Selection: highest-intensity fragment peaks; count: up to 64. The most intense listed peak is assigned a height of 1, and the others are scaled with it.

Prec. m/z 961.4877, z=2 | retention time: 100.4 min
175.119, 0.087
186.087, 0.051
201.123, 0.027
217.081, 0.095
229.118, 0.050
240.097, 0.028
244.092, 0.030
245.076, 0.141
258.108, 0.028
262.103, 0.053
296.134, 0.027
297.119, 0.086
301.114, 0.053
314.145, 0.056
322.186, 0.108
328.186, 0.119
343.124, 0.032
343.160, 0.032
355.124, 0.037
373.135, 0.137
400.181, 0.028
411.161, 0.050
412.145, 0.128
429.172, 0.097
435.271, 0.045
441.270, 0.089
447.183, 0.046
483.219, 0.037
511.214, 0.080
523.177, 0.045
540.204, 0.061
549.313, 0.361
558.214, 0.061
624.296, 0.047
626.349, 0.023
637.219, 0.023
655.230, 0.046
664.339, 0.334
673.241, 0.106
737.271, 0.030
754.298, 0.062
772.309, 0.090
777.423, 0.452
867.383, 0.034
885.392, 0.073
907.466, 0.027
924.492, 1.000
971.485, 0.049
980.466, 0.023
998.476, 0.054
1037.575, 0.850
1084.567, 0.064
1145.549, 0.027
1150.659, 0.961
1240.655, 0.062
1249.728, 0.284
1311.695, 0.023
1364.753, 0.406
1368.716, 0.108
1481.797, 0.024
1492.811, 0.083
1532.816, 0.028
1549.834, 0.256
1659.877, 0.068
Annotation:
- y_1, 175.119
- internal-QG, 186.087
- a_2, 217.081
- internal-EQ-H2O, 240.097
- internal-QD, 244.092
- b_2, 245.076
- internal-EQ, 258.108
- internal-GQD, 301.114
- internal-QGQ, 314.145
- y_2, 322.186
- internal-QDV, 343.160
- b_3-H2O, 355.124
- b_3, 373.135
- internal-GQDV, 400.181
- b_4-H2O, 412.145
- internal-QGQD, 429.172
- y_3, 435.271
- b_5-H2O, 540.204
- y_4, 549.313
- b_5, 558.214
- b_6-H2O, 655.230
- y_5, 664.339
- b_6, 673.241
- b_7-H2O, 754.298
- b_7, 772.309
- y_6, 777.423
- b_8-H2O, 867.383
- b_8, 885.392
- y_7-NH3, 907.466
- y_7, 924.492
- b_9-H2O, 980.466
- b_9, 998.476
- y_8, 1037.575
- b_10, 1145.549
- y_9, 1150.659
- y_10, 1249.728
- y_11, 1364.753
- y_12, 1492.811
- y_13-NH3, 1532.816
- y_13, 1549.834
- y_14-H2O, 1659.877
Peptide call: DEQGQDVLLFIDNIFR
ID confidence: confident
Runners-up: nothing close
Mods: none | Elemental formula: C86H132N22O28 | Precursor mass error: +1.4 ppm | Share of listed intensity explained: 85% | Cleavages seen: 14 of 15 | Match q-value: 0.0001 | Observed mass: 1920.961 Da
Probably co-isolated: DIVLIGAGVLSTTFGSMLK, 2+, precursor 961.54. Ions: b_2 229.118, b_3 328.186, b_4 441.270, y_9 971.485, y_10 1084.567, y_12 1240.655, y_13 1311.695, y_14 1368.716, y_15 1481.797

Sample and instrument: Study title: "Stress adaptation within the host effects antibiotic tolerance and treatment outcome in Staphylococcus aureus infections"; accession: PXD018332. Sample from Staphylococcus aureus. The study asks how host-mediated stress (acidic pH, neutrophils, murine abscesses) and antibiotic treatment promote antibiotic-tolerant persisters in Staphylococcus aureus. Proteomics of insoluble protein fractions was used to link protein aggregation with dormancy and regrowth. Sample conditions: extract: insoluble protein fraction, trypsin digest. Digested with trypsin. The mass spectrometer was Q Exactive.